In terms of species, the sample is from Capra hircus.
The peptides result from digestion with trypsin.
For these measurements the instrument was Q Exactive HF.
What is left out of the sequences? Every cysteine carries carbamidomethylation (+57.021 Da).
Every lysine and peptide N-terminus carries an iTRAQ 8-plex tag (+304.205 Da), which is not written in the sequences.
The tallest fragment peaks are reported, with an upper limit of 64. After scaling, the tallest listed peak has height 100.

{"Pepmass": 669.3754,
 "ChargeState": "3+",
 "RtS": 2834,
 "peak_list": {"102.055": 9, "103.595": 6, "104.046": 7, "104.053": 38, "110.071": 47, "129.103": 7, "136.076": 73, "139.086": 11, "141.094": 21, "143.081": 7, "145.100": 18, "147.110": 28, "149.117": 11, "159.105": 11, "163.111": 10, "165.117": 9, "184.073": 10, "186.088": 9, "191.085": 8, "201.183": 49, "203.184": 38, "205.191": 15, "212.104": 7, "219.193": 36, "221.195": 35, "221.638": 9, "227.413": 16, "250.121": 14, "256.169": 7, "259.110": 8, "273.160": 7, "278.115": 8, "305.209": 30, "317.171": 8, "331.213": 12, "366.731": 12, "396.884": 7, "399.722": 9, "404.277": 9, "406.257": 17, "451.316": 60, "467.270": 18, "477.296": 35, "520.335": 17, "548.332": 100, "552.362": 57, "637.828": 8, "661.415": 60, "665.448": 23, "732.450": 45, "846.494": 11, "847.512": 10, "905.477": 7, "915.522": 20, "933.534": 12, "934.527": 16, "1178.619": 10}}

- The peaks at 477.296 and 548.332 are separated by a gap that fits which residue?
  A gap of 71.036 fits alanine (A), residue mass 71.037.

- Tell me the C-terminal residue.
  Lysine [K].

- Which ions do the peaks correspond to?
  y1: 451.316
y2: 552.362
y3: 665.448
y8^2: 637.828
b1: 406.257
b2: 477.296
b3: 548.332
b4: 661.415
b5: 732.450
b6: 846.494
b7: 933.534
b9: 1178.619
b7-H2O: 915.522
a3: 520.335
internal-AA: 143.081
internal-AN: 186.088
immonium M: 104.053
immonium Y: 136.076
tag ion: 305.209

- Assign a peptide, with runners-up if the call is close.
  TAAIANSMNYLTK, 0.99

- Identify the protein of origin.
  UDP-glucose ceramide glucosyltransferase-like 1 (UGGT1, A0A452F050), residues 732 to 744; the same sequence is also encoded elsewhere (other genes: 1).

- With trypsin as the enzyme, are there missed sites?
  Missed cleavages: none.

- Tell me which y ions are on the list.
  y1, y2, y3 and y8.